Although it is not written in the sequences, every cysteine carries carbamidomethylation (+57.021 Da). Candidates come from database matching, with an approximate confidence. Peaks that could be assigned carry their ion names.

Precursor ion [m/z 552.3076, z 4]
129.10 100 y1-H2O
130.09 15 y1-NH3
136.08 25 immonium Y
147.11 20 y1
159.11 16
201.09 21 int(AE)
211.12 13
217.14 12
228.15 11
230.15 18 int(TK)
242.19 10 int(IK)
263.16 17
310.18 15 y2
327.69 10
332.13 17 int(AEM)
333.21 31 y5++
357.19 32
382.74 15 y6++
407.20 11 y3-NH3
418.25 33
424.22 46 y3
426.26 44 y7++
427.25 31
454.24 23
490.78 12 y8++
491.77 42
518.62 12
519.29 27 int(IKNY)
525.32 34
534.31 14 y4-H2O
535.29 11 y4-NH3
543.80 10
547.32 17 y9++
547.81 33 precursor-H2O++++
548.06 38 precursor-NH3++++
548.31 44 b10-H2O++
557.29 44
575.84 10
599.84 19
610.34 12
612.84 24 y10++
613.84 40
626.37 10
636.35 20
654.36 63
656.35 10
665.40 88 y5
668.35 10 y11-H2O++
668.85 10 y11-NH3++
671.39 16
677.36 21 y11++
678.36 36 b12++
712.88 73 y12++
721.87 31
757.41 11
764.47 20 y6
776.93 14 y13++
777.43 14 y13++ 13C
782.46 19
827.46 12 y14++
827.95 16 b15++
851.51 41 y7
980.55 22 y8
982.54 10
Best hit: VKEPVTKAEMLESVIKNYK
Conf.: 0.90
Formula: C99H168N24O30S
Calculated mass: 2205.2079 Da
Precursor mass error: -3.0 ppm
Explained intensity: 62%
Bond coverage: 14 of 18
Protein: Melanoma-associated antigen 9 (MAGEA9, P43362)
Location: 125-143
Species: Homo sapiens
Precursor neutral mass: 2205.201 Da

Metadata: Organism(s): Homo sapiens. Digestion of the proteins employed trypsin. How were the ions fragmented? By HCD.